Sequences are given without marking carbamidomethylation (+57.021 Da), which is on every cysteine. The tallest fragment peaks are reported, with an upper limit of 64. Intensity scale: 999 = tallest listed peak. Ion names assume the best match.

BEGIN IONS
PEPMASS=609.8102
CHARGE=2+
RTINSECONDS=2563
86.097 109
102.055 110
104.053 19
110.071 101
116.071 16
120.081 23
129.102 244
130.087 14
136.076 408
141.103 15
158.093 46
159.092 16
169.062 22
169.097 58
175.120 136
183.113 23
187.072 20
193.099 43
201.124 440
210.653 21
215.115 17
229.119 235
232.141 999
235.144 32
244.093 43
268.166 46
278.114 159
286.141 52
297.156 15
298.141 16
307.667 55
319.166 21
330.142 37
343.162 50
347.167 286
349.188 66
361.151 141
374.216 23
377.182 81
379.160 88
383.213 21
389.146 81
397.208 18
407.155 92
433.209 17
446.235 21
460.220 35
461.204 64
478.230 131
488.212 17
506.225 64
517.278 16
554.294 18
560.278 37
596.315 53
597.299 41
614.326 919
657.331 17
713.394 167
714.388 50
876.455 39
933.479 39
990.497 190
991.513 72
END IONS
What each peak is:
175.120 y1 +R
232.141 y2 +G
347.167 y3 +N[Deamidated]
446.235 y4 +V
517.278 y5 +A
614.326 y6 +P
307.667 y6 2+
713.394 y7 +V
876.455 y8 +Y
933.479 y9 +G
990.497 y10 +G
560.278 y11 2+ +E
229.119 b2 +VE
286.141 b3 +G
343.162 b4 +G
506.225 b5 +Y
158.093 y1-NH3
215.115 y2-NH3
330.142 y3-NH3
597.299 y6-NH3
488.212 b5-H2O
201.124 a2
478.230 a5
141.103 internal PA-CO
169.062 internal EG-H2O
169.097 internal PA
187.072 internal EG
244.093 internal EGG
268.166 internal VPA
278.114 internal GGY
377.182 internal GGYV
407.155 internal EGGY
102.055 imm E
136.076 imm Y
What it could be:
  VEGGYVPAVN[Deamidated]GR | 99%
Mods: deamidation on N10
Formula: C53H83N15O18
Monoisotopic mass: 1217.6041 Da
Precursor error: +1.5 ppm
Explained intensity: 78%
Bond coverage: 11 of 11

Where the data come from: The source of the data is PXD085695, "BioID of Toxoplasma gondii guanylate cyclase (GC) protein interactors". organism=Toxoplasma gondii RH. The study looks for proteins that interact with the Toxoplasma gondii guanylate cyclase (GC) complex using BioID proximity labeling. Tachyzoites expressing endogenously tagged GC-BirA-3HA and parental untagged tachyzoites were labeled with biotin, and biotinylated proteins were captured on streptavidin beads and identified by LC-MS/MS, with two biological replicates per line. Conditions of this sample: strain: RH; material: tachyzoites (purified from human foreskin fibroblasts); treatment: biotin 160 µM; time: 18 h; medium: D10 medium on human foreskin fibroblasts; extract: streptavidin pull-down of biotinylated proteins, on-bead trypsin digest. Digestion was done with trypsin. Instrument for these spectra: Q Exactive.